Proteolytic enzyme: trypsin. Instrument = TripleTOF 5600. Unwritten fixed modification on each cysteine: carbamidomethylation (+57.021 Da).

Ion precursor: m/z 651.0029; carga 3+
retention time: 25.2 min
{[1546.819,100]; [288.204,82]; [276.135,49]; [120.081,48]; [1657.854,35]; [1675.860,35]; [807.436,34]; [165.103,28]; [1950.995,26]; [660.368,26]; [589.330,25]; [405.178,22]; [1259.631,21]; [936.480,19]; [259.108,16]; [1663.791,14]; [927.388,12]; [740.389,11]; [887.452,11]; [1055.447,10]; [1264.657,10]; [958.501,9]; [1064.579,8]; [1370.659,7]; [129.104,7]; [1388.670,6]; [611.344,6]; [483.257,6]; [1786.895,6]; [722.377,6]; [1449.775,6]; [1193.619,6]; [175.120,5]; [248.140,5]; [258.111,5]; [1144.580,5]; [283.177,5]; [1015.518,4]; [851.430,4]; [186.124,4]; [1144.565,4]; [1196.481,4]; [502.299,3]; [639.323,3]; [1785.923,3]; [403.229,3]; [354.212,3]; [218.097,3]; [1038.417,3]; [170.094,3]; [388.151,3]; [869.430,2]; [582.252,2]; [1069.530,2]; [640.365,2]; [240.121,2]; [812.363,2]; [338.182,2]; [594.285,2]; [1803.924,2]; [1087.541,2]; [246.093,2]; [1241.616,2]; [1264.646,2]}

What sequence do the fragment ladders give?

The neutral mass calculated from the precursor m/z 651.0029 and charge 3+ is 1949.987 Da.

Reading from the C-terminal end, the y series starts at water plus a proton (19.018):
y1 175.120: +156.102 = R
y2 288.204: +113.084 = L/I
y3 403.229: +115.025 = D
y4 502.299: +99.070 = V
y5 589.330: +87.031 = S
y6 660.368: +71.038 = A
y7 807.436: +147.068 = F
y8 936.480: +129.044 = E
y9 1064.579: +128.099 = K
y10 1193.619: +129.040 = E
y11 1264.657: +71.038 = A
y13 1449.775: +185.118 = maybe G + K; order not shown
y14 1546.819: +97.044 = P
y15 1675.860: +129.041 = E
y16 1803.924: +128.064 = Q
What is left from the last y ion to MH+: 147.07 = F

With a proton (1.007) as the starting point, the b ladder from the N-terminus reads:
b2 276.135: +275.128 = maybe F + Q, or K + M(+15.99); order not shown
b3 405.178: +129.043 = E
b(n) 1015.518: +610.340 = a stretch of undetermined residues
b(n) 1144.565: +129.047 = E
b(n) 1663.791: +519.226 = a stretch of undetermined residues
How far from the last b ion to MH+ minus water? 269.19 = maybe L/I + R; order not shown

Partial sequence: FQEP[gap 185.118]AEKEFASVDLR. Mass does not tell L from I, so L stands for either.

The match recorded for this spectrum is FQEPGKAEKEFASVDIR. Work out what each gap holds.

Gap 185.118 -> GK (185.116)
Whole peptide: calculated 1949.985 Da, measured 1949.987.

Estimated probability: 99%
Assigned peaks:
y14: 1546.819
y2: 288.204
b2: 276.135
Imm-F: 120.081
y15-18: 1657.854
y15: 1675.860
y7: 807.436
precursor: 1950.995
y6: 660.368
y5: 589.330
b3: 405.178
y8: 936.480
b2-17: 259.108
b15: 1663.791
y11: 1264.657
y9: 1064.579
internal PGKAE: 483.257
y16-17: 1786.895
y13: 1449.775
y10: 1193.619
y1: 175.120
a2: 248.140
internal QE: 258.111
internal PGK: 283.177
b9: 1015.518
internal GK: 186.124
b10: 1144.565
y4: 502.299
y16-18: 1785.923
y3: 403.229
internal PGKA: 354.212
b3-17: 388.151
y16: 1803.924